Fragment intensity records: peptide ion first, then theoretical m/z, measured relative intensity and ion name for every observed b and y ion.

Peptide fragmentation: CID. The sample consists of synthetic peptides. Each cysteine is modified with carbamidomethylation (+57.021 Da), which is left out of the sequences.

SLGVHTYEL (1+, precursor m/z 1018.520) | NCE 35
494.2722	25 b5
595.3198	28 b6
662.3144	42 y5
758.3832	51 b7
761.3828	4 y6
818.4043	20 y7
887.4258	100 b8

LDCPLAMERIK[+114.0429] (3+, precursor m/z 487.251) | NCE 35
229.1183	43 b2
261.1557	37 y1
265.6741	2 y3 2+
330.1954	4 y4 2+
374.2398	17 y2
389.1489	48 b3
395.7156	19 y5 2+
431.2342	12 y6 2+
530.3409	10 y3
536.3026	38 y8 2+
543.7571	10 b9 2+
599.2858	17 b5
600.2992	52 b10 2+
616.3179	100 y9 2+
659.3835	22 y4
670.3229	20 b6
673.8314	62 y10 2+
790.4240	12 y5
801.3633	2 b7
861.4611	6 y6
974.5452	1 y7
1086.5071	1 b9

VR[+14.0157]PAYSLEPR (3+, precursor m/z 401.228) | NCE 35
135.5999	4 b2 2+
175.1190	9 y1
201.1108	6 y3 2+
257.6528	19 y4 2+
270.1924	3 b2
272.1717	100 y2
301.1765	56 b5 2+
344.6925	58 b6 2+
382.7005	21 y6 2+
401.2143	4 y3
438.2823	8 b4
465.7558	49 b8 2+
466.7455	4 y8 2+
514.2984	27 y4
601.3456	36 b5
688.3777	15 b6
801.4617	1 b7

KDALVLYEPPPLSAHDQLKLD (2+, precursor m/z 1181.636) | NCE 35
527.3188	4 b5
616.3665	2 y5
640.4028	6 b6
715.8856	1 y13 2+
731.3934	1 y6
803.4662	9 b7
816.4432	1 b15 2+
868.4523	4 y7
932.5088	53 b8
939.4894	2 y8
994.5280	4 b18 2+
1024.5568	1 y18 2+
1026.5215	3 y9
1029.5615	4 b9
1058.5754	9 b19 2+
1060.0753	6 y19 2+
1115.1176	15 b20 2+
1117.5887	5 y20 2+
1126.6143	2 b10
1236.6583	4 y11
1333.7111	8 y12
1336.7511	2 b12
1423.7832	2 b13
1430.7638	100 y13
1494.8203	3 b14
1559.8064	8 y14
1631.8792	2 b15
1722.8698	9 y15
1746.9061	5 b16
1835.9537	8 y16
1935.0222	2 y17
1988.0487	2 b18

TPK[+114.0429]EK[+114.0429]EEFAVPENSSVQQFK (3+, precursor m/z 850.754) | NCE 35
441.2456	1 b3
533.7618	1 y9 2+
550.2984	2 y4
570.2882	1 b4
582.2882	33 y10 2+
609.2935	4 b8 2+
631.8224	3 y11 2+
644.8120	9 b9 2+
649.3668	2 y5
694.3463	100 b10 2+
736.3988	3 y6
742.8726	2 b11 2+
807.3939	2 b12 2+
812.4261	2 b5
823.4308	3 y7
907.9314	2 b14 2+
937.4738	5 y8
941.4687	2 b6
951.4474	1 b15 2+
1000.9816	3 b16 2+
1065.0109	2 b17 2+
1066.5164	3 y9
1070.5112	2 b7
1129.0402	2 b18 2+
1163.5691	61 y10
1217.5797	1 b8
1262.6376	3 y11
1288.6168	2 b9
1387.6852	15 b10

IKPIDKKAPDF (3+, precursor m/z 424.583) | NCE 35
166.0863	8 y1
242.1863	7 b2
353.2001	17 y6 2+
378.1660	2 y3
410.7136	2 y7 2+
412.2737	3 b7 2+
449.2031	1 y4
515.7820	100 y9 2+
553.8320	13 b10 2+
567.3501	6 b5
577.2980	2 y5
579.8295	11 y10 2+
705.3930	1 y6
820.4199	2 y7

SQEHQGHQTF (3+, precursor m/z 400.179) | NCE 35
166.0863	34 y1
216.0979	30 b2
241.6033	4 b4 2+
267.1339	14 y2
305.6326	4 b5 2+
334.1433	4 b6 2+
345.1405	28 b3
359.1694	12 y6 2+
427.6988	4 y7 2+
466.7021	24 b8 2+
482.1994	12 b4
492.2201	100 y8 2+
517.2260	78 b9 2+
556.2494	10 y9 2+
589.2729	4 y5
717.3315	2 y6

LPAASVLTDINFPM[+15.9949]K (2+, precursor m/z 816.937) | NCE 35
282.1812	6 b3
294.1482	2 y2
353.2183	9 b4
391.2010	50 y3
440.2504	6 b5
538.2694	23 y4
539.3188	35 b6
652.4028	47 b7
711.8685	2 y13 2+
753.4505	8 b8
760.3949	28 y14 2+
765.3964	33 y6
868.4775	23 b9
880.4233	42 y7
981.4710	94 y8
1094.5551	100 y9
1095.6045	56 b11
1193.6234	23 y10
1242.6729	46 b12
1280.6555	30 y11
1339.7256	1 b13
1351.6926	11 y12
1422.7297	10 y13
1486.7610	3 b14

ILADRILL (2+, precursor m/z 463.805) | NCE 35
132.1019	2 y1
227.1754	42 b2
245.1860	8 y2
298.2125	3 b3
341.7159	4 b6 2+
350.7213	6 y6 2+
358.2700	1 y3
398.2580	50 b7 2+
407.2633	10 y7 2+
413.2395	10 b4
514.3712	1 y4
569.3406	4 b5
629.3981	9 y5
682.4246	14 b6
700.4352	100 y6
795.5087	23 b7
813.5193	5 y7

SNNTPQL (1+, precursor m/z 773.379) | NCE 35
260.1605	1 y2
357.2133	100 y3
417.1729	6 b4
458.2609	5 y4
572.3038	5 y5
642.2842	7 b6

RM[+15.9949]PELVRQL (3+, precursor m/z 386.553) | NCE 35
132.1019	15 y1
201.1019	10 b3 2+
208.6344	1 y3 2+
258.1686	31 y4 2+
260.1605	4 y2
265.6232	79 b4 2+
304.1438	30 b2
314.7107	21 y5 2+
322.1653	61 b5 2+
371.6995	56 b6 2+
379.2320	2 y6 2+
401.1966	2 b3
416.2616	57 y3
427.7584	4 y7 2+
449.7500	8 b7 2+
501.2761	3 y8 2+
513.7793	67 b8 2+
515.3300	100 y4
530.2391	49 b4
628.4141	44 y5
643.3232	28 b5

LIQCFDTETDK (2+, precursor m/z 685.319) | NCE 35
227.1754	7 b2
262.1397	2 y2
355.2340	10 b3
363.1874	7 y3
492.2300	7 y4
515.2646	4 b4
572.2348	100 y9 2+
593.2777	13 y5
628.7768	10 y10 2+
662.3331	4 b5
708.3046	19 y6
777.3600	5 b6
855.3730	23 y7
878.4077	2 b7
1007.4503	3 b8
1015.4037	45 y8
1108.4979	2 b9
1143.4623	33 y9
1223.5249	2 b10

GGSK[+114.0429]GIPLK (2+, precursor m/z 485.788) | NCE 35
147.1128	3 y1
251.1244	3 b5 2+
260.1969	4 y2
356.1928	9 b7 2+
357.2496	100 y3
385.2502	5 y6 2+
412.7349	1 b8 2+
428.7662	35 y7 2+
444.2201	6 b4
457.2769	11 y8 2+
470.3337	9 y4
501.2416	3 b5
527.3552	15 y5
614.3256	74 b6
711.3784	4 b7
824.4625	7 b8

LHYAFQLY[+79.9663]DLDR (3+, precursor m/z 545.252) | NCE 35
175.1190	8 y1
243.1290	5 b4 2+
251.1503	2 b2
259.6321	2 y4 2+
290.1459	9 y2
316.6632	5 b5 2+
380.6925	27 b6 2+
381.1469	17 y5 2+
403.2299	9 y3
414.2136	9 b3
437.6890	100 y6 2+
485.2507	10 b4
501.7182	26 y7 2+
518.2569	39 y4
558.7493	13 b8 2+
575.2524	6 y8 2+
610.7710	2 y9 2+
616.2628	14 b9 2+
632.3191	23 b5
672.8049	5 b10 2+
692.3027	4 y10 2+
730.3183	9 b11 2+
760.3777	40 b6
761.2866	87 y5
873.4617	6 b7
874.3706	33 y6